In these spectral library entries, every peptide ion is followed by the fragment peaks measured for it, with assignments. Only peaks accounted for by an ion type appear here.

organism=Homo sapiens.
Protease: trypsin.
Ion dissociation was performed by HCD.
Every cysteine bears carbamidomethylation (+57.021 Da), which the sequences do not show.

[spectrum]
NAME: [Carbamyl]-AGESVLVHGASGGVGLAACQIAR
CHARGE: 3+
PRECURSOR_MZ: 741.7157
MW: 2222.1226
MZ|rel_int|ion
175.118|94|y1
246.156|120|y2
301.114|76|b3
370.136|87|b4-H2O
469.204|141|b5-H2O
487.295|116|y4
583.284|95|b13++
647.329|402|y5
718.365|807|y6
762.889|89|y16++
789.403|1000|y7
902.482|183|y8
959.507|600|y9
962.014|160|y20++
964.481|146|b10
1051.523|103|b11
1055.043|96|y22++
1165.557|355|b13
1264.617|132|b14
1321.646|425|b15
How sure: 99%